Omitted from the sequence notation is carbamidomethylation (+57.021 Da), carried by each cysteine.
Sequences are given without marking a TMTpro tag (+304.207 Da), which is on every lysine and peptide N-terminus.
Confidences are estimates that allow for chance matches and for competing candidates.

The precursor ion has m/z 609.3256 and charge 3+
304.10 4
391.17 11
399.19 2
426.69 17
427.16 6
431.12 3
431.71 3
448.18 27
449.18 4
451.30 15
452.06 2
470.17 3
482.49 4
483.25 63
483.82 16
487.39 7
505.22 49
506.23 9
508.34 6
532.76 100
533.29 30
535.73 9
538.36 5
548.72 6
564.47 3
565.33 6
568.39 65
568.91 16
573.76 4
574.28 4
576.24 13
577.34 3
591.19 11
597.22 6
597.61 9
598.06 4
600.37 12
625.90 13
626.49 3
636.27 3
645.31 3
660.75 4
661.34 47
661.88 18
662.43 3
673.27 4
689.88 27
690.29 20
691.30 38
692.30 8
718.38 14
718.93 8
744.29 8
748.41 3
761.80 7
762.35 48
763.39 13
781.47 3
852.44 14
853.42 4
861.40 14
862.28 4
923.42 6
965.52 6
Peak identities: 304.10 y2 | 391.17 y3 | 426.69 b5++ | 448.18 y4 | 449.18 y4 isotope | 483.25 b6++ | 505.22 y5 | 506.23 y5 isotope | 532.76 b7++ | 568.39 b8++ | 576.24 y6 | 577.34 y6 isotope | 597.22 b2 | 625.90 b9++ | 661.34 b10++ | 673.27 y7-H2O | 689.88 b11++ | 691.30 y7 | 692.30 y7 isotope | 718.38 b12++ | 744.29 y8-H2O | 762.35 y8 | 781.47 b4 | 852.44 b5 | 853.42 b5 isotope | 861.40 y9 | 862.28 y9 isotope | 965.52 b6
Best hit: EYLAALVADAGGSER
Reliability: high
Alternatives: none found
Calculated mass: 1824.9542 Da
Precursor error: +0.4 ppm
Share of listed intensity explained: 69%
Cleavages seen: 11 of 14
Protein's organism: Streptomyces formicae
Measured neutral mass: 1824.955 Da

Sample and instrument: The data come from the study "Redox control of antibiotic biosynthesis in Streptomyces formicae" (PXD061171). Sampled organism(s): Streptomyces formicae. Experimental condition: material: whole-cell biomass; medium: SFM agar; time: 5 days growth. Proteolytic enzyme: trypsin. Recorded with CID fragmentation (instrument: Orbitrap Eclipse). Fragment tolerance: 0.5 m/z.